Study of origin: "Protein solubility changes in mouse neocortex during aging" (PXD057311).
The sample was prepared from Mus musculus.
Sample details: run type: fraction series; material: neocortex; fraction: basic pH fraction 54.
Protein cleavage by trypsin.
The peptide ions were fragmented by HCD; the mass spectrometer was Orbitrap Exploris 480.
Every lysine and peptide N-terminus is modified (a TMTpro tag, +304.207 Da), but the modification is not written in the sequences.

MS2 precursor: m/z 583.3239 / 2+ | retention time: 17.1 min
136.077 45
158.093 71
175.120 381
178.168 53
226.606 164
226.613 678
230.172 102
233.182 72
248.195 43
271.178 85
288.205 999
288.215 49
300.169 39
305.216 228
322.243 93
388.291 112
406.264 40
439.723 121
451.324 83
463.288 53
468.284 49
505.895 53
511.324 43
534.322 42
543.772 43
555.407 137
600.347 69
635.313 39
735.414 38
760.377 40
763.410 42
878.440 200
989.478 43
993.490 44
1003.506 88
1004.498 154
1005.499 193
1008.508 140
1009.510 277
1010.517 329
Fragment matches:
- y1, 175.120
- y2, 288.205
- y6, 760.377
- b1, 406.264
- b2, 463.288
- b3, 600.347
- b4, 763.410
- b5, 878.440
- b5^2, 439.723
- y1-NH3, 158.093
- y2-NH3, 271.178
- a4, 735.414
- Y immonium, 136.077
- tag ion, 305.216
Best hit: TGHYDLR
Reliability: 0.99
Modifications: only the fixed ones; Elemental formula: C45[13C]7H81N13[15N]2O15; Monoisotopic mass: 1164.6212 Da; Intensity explained: 43%; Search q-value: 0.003; Taxon: Mus musculus; Residues whose order the peaks leave open: none